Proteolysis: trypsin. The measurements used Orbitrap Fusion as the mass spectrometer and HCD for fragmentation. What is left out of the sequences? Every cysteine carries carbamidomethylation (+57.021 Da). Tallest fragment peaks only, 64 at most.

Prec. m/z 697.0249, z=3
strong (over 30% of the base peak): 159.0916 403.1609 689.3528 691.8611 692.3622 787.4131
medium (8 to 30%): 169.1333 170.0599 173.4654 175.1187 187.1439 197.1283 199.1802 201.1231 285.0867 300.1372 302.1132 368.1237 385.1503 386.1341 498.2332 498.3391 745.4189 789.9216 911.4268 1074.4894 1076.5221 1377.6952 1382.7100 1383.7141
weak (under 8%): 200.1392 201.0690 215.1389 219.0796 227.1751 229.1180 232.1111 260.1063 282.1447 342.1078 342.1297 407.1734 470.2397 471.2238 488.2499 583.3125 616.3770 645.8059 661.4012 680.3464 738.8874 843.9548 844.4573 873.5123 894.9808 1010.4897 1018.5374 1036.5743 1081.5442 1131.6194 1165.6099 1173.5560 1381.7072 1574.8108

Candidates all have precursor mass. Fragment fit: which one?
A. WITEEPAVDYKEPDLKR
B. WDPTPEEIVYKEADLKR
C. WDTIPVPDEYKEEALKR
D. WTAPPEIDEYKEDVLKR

C (WDTIPVPDEYKEEALKR).

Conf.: confident
Fragment annotation:
* 175.1187 = y1+
* 616.3770 = y5+
* 745.4189 = y6+
* 873.5123 = y7+
* 1036.5743 = y8+
* 1165.6099 = y9+
* 583.3125 = y9++
* 1377.6952 = y11+
* 689.3528 = y11++
* 738.8874 = y12++
* 787.4131 = y13++
* 843.9548 = y14++
* 302.1132 = b2+
* 403.1609 = b3+
* 200.1392 = y3-NH3++
* 680.3464 = y11-H2O++
* 385.1503 = b3-H2O+
* 498.2332 = b4-H2O+
* 169.1333 = int. PV-CO
* 187.1439 = int. TI-CO
* 197.1283 = int. PV
* 215.1389 = int. TI
* 342.1297 = int. PDE
* 159.0916 = immonium W
* 844.4573 = y14++ 13C